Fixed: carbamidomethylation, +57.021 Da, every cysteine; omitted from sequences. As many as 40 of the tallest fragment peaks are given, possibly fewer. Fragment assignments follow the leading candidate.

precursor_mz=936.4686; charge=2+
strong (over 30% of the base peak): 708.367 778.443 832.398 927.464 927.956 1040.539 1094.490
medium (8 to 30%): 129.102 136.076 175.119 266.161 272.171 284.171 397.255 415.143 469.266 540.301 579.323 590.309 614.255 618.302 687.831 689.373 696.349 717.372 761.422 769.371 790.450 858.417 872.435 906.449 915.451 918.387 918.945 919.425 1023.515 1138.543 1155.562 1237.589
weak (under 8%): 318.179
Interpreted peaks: y1 +R (175.119), y2 +P (272.171), y6 (778.443), y8 +FD (1040.539), y9 +D (1155.562), y11^2 +HV (696.349), b3 +FGL (318.179), b5 +YH (618.302), b6 +V (717.372), b7 +D (832.398), b9 +FD (1094.490), y6-NH3 (761.422), y8-NH3 (1023.515), y9-NH3 (1138.543), y11-NH3^2 (687.831), y12-NH3^2 (769.371), a5 (590.309), a6 (689.373), parent-H2O^2 (927.464), parent-NH3^2 (927.956), immonium Y (136.076)
Putative peptide: FGLYHVDFDHVNRPR (0.99)
Modified residues: none; Calculated mass: 1870.9227 Da; Precursor error: -0.0 ppm; Explained intensity: 67%; Bonds covered: 8 of 14; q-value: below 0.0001; Source protein: Lactase/phlorizin hydrolase (Lct, F8VPT3); Organism: Mus musculus; Residues the ladder does not order: F1-L3, F8-D9, H10-R13

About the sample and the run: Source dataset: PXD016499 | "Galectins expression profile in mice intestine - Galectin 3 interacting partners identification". The biological source of the sample is Mus musculus. Sample conditions: strain: C57BL/6; material: jejunum enterocytes. For digestion, trypsin was used. Ion dissociation was performed by HCD.